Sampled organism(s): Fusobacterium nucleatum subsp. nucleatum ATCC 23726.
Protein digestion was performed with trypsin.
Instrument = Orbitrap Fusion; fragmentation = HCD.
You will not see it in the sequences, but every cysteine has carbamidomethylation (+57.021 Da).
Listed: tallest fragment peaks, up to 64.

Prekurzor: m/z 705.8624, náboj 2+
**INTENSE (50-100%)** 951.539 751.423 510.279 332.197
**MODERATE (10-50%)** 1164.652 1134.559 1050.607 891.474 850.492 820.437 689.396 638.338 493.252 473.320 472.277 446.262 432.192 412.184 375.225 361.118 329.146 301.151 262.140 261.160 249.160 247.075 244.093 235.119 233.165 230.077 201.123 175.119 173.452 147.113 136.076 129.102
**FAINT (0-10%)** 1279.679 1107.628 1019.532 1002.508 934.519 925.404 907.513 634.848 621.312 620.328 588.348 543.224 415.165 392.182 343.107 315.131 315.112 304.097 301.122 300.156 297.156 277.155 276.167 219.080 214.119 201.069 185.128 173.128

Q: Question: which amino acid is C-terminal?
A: The residue is arginine (R).

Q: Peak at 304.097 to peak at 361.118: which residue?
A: Gap 57.021: glycine (G), residue mass 57.021.

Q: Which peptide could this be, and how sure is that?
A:
1. MDGGVTVLQPHTR | 99%

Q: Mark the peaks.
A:
m/z 175.119: y1
m/z 276.167: y2
m/z 510.279: y4
m/z 638.338: y5
m/z 751.423: y6
m/z 850.492: y7
m/z 951.539: y8
m/z 1050.607: y9
m/z 1107.628: y10
m/z 1164.652: y11
m/z 1279.679: y12
m/z 247.075: b2
m/z 304.097: b3
m/z 361.118: b4
m/z 493.252: y4-NH3
m/z 620.328: y5-H2O
m/z 621.312: y5-NH3
m/z 934.519: y8-NH3
m/z 343.107: b4-H2O
m/z 543.224: b6-H2O
m/z 219.080: a2
m/z 173.128: internal-VT-CO
m/z 201.123: internal-VT
m/z 214.119: internal-GGV
m/z 230.077: internal-DGG
m/z 235.119: internal-PH
m/z 329.146: internal-DGGV